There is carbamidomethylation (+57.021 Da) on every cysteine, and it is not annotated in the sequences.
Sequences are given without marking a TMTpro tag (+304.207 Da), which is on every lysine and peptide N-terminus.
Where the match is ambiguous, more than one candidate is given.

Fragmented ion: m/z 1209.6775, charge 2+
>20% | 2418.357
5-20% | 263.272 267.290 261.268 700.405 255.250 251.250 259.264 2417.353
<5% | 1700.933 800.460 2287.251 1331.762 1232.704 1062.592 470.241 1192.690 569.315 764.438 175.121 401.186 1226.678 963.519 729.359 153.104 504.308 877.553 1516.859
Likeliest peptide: IAQFLSDIPETVPLSTINR (60%)
Measured neutral mass: 2417.340 Da
Assignments: y1 (175.12); y7 (800.46); y11 (1226.68); b5 (877.55); b8 (1192.69); b7-NH3 (1062.59); precursor (2418.36)

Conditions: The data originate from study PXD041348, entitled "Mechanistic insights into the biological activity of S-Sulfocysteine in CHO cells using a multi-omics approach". The sample is from Cricetulus griseus. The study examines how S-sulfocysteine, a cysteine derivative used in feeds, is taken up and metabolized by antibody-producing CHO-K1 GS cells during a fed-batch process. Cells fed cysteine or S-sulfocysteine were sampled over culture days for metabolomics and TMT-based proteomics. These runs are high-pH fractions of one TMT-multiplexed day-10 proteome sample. Experimental condition: run type: fraction series; strain: CHO-K1 GS; material: cells; extract: tryptic peptides, high pH reversed-phase fraction; fraction: fraction 4. Digestion: trypsin. The instrument used was timsTOF Pro.